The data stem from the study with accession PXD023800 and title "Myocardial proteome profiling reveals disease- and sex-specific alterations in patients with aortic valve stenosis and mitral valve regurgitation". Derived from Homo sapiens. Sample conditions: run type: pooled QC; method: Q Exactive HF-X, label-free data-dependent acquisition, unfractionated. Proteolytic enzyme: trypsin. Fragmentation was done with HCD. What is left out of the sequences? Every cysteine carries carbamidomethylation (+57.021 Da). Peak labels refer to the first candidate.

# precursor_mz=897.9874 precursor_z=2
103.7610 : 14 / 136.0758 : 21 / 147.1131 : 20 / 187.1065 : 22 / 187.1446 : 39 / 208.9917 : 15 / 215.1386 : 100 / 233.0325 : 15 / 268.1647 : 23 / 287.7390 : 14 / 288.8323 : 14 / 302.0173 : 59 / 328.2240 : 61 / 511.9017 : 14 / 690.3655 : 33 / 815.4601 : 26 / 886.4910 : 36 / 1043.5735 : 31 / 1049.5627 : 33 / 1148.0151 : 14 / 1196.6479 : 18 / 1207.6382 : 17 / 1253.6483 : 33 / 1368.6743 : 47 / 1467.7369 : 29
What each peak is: y1 at 147.11, y7 at 815.46, y8 at 886.49, y9 at 1049.56, y10 at 1196.65, y11 at 1253.65, y12 at 1368.67, y13 at 1467.74, b2 at 215.14, b3 at 328.22, a2 at 187.14, immonium Y at 136.08
Plausible peptides:
1. TLLVDGFYAAEQVLQK, probability 99%
Modifications: none
Calculated mass: 1793.9564 Da
Error: +2.2 ppm
Explained intensity: 62%
Observed mass: 1793.960 Da
Order not fixed by the main ion series: T1-L2, A10-Q15